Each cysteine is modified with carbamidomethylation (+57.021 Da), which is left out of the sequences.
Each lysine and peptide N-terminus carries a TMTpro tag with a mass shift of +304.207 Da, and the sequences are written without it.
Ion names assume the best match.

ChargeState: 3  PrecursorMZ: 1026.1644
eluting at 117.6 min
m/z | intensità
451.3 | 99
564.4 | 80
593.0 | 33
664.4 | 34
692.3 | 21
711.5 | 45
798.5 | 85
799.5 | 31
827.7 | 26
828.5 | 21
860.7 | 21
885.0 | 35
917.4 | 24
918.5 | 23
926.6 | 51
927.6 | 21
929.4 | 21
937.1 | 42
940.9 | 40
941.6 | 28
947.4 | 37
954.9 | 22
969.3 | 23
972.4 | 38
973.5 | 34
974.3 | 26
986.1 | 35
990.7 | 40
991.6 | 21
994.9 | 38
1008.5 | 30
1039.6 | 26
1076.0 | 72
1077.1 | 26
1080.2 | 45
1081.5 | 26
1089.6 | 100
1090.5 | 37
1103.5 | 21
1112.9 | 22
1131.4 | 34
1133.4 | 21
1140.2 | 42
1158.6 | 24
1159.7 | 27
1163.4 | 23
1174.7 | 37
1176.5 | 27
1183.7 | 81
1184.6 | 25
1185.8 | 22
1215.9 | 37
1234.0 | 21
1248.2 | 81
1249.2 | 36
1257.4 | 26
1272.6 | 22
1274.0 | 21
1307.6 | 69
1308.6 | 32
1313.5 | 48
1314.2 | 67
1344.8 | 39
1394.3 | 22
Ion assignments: {"451.3": "y1", "564.4": "y2", "711.5": "y3", "798.5": "y4", "926.6": "y5", "1039.6": "y6", "994.9": "y14^2", "664.4": "b3", "947.4": "b6", "1089.6": "b8", "1176.5": "b9", "1307.6": "b10", "1076.0": "b17^2", "1140.2": "b18^2", "1183.7": "b19^2", "1257.4": "b20^2", "1313.5": "b21^2", "929.4": "b6-18", "937.1": "b15-18^2", "1174.7": "b19-18^2", "1248.2": "b20-18^2", "1158.6": "y18^2 or b9-18", "799.5": "y4 isotope", "927.6": "y5 isotope", "1090.5": "b8 isotope", "1308.6": "b10 isotope"}
Rank 1: EDDPGEAASMSM[+15.9949]FSDFLQSFLK (75%) / EDDPGEAASM[+15.9949]SMFSDFLQSFLK (20%)
The peaks do not settle the modification site.
Organism: Homo sapiens
Measured neutral mass: 3075.471 Da

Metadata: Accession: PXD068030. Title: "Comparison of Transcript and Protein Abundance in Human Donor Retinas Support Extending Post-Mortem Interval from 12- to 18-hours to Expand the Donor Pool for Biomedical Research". Biological source: Homo sapiens. The digest was prepared with trypsin. Instrument: Orbitrap Eclipse; fragmentation: CID. Fragments were measured at unit resolution, so match them within 0.5 m/z.